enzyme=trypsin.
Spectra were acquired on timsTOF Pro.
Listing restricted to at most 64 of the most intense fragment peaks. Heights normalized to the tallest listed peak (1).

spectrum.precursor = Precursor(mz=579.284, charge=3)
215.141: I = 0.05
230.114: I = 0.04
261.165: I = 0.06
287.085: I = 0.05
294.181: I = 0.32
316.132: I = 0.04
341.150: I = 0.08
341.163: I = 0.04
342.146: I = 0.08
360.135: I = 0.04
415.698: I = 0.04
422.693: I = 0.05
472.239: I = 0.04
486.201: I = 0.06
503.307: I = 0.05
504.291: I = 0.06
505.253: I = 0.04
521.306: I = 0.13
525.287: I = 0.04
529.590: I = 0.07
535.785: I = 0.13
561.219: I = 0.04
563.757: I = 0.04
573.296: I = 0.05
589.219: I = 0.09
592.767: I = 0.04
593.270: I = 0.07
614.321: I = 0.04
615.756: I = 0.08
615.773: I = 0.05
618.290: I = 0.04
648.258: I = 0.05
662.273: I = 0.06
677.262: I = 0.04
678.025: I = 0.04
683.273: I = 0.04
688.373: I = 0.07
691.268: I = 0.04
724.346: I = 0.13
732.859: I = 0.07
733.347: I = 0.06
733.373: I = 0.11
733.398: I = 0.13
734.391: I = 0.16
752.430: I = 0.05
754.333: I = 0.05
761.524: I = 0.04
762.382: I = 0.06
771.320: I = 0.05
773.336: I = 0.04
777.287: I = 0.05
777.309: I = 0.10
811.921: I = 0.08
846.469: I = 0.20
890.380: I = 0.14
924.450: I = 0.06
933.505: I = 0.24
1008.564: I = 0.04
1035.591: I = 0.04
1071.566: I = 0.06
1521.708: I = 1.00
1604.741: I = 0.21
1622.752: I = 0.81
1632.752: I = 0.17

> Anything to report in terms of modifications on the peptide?
Yes. Mods: carbamidomethylation on C5.

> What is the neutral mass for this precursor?
Evaluating 3 × (m/z − 1.00728) gives 1734.830 Da.

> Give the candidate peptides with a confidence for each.
LTGSC[Carbamidomethyl]FHSLPDQVFK (99%)

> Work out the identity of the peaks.
294.18  y2
521.31  y4
733.40  y6
846.47  y7
933.51  y8
535.79  y9^2+
732.86  y12^2+
1521.71  y13
1622.75  y14
215.14  b2
890.38  b8
504.29  y4-NH3
724.35  y12-NH3^2+
1604.74  y14-H2O

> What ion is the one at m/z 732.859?
m/z 732.859 = y12^2+; the last 12 residues (SCFHSLPDQVFK), charge 2+.